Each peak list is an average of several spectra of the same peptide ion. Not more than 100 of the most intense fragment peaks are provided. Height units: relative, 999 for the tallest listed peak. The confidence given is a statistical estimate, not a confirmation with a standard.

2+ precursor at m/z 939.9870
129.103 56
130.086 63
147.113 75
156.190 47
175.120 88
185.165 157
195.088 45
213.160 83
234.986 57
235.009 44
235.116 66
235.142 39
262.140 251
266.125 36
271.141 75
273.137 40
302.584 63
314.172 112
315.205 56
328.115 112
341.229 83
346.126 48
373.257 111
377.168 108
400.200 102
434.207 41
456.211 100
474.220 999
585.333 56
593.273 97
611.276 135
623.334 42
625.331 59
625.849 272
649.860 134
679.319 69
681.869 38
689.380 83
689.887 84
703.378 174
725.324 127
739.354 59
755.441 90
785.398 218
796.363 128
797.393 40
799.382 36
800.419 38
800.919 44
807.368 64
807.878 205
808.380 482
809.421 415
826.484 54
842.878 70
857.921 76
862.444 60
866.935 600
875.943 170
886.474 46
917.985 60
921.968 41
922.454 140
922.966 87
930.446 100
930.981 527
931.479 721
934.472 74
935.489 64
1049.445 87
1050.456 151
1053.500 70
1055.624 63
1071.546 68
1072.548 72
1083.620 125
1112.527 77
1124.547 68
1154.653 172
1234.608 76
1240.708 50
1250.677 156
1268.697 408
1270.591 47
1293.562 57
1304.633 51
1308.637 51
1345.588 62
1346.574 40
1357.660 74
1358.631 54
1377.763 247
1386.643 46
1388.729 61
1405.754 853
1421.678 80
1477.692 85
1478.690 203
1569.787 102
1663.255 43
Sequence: ALRTEALAGTVANHPDDK
P(correct): 0.99
Elemental formula: C79H131N25O28 | Theoretical neutral mass: 1877.9595 Da | Share of listed intensity explained: 61% | Bond coverage: 11 of 17 | Residues whose order the peaks leave open: A1-R3, T4-E5, A6-L7, G9-V11
Peak annotations:
129.103 → y1-H2O
130.086 → y1-NH3
147.113 → y1
235.116 → HP internal
262.140 → y2
314.172 → EAL internal
328.115 → PDD internal
341.229 → b3
377.168 → y3
456.211 → y4-H2O
474.220 → y4
593.273 → y5-H2O
611.276 → y5
625.331 → b6-NH3
625.849 → b13-H2O²⁺
703.378 → b14²⁺
725.324 → y6
755.441 → b7
796.363 → y7
800.419 → b16-H2O²⁺
800.919 → b16-NH3²⁺
809.421 → b16²⁺
826.484 → b8
857.921 → b17-H2O²⁺
866.935 → b17²⁺
930.981 → prec-H2O²⁺
931.479 → prec-NH3²⁺
1053.500 → y10
1055.624 → a11
1083.620 → b11
1124.547 → y11
1154.653 → b12
1240.708 → a13
1250.677 → b13-H2O
1268.697 → b13
1308.637 → y13
1377.763 → a14
1388.729 → b14-NH3
1405.754 → b14

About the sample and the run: In terms of species, the sample is from Escherichia coli. Fragmented by HCD.